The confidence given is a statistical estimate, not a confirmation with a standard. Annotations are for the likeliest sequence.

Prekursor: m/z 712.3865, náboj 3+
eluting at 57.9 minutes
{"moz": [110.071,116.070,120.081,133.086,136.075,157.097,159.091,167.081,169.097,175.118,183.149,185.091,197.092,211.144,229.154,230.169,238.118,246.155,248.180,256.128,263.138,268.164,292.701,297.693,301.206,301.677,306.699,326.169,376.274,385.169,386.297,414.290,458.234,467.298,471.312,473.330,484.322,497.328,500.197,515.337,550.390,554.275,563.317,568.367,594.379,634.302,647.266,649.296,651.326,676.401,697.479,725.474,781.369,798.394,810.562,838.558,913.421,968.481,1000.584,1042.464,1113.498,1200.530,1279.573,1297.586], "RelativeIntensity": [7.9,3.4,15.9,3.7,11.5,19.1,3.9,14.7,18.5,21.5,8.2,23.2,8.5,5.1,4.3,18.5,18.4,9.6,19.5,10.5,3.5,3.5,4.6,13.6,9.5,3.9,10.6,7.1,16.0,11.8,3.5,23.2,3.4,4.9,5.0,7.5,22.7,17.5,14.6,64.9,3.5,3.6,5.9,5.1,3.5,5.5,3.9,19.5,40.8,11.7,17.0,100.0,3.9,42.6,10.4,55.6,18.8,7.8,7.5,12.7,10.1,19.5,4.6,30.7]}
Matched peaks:
- 175.118: y1
- 554.275: y4
- 651.326: y5
- 326.169: y5^2
- 798.394: y6
- 913.421: y7
- 1042.464: y8
- 1113.498: y9
- 1200.530: y10
- 1297.586: y11
- 649.296: y11^2
- 301.206: b1
- 414.290: b2
- 515.337: b3
- 725.474: b5
- 838.558: b6
- 634.302: y5-17
- 781.369: y6-17
- 1279.573: y11-18
- 497.328: b3-18
- 594.379: b4-18
- 386.297: a2
- 697.479: a5
- 810.562: a6
- 157.097: internal PS-28
- 167.081: internal PS-18
- 183.149: internal PI-28
- 185.091: internal PS
- 211.144: internal PI
- 238.118: internal PSA-18
- 256.128: internal PSA
- 385.169: internal PSAE
- 500.197: internal PSAED
- 647.266: internal PSAEDF
- 120.081: imm F
- 230.169: whole tag
Call: [TMT6plex]-AITPILPSAEDFPFTMR
Chance of being right: 0.99
Molecular formula: C96[13C]4H156N21[15N]O27S | Calculated monoisotopic mass: 2134.1336 Da | Precursor error: +1.9 ppm | Matched intensity: 75% | Cleavages seen: 13 of 16 | Residues the ladder does not order: P4-I5, F14-M16

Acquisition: The sample was taken from Oceanidesulfovibrio marinus. Conditions of this sample: run type: fraction series; strain: CS1; material: cells. The digest was prepared with trypsin. Tandem mass spectra were obtained on Q Exactive Plus by means of HCD fragmentation.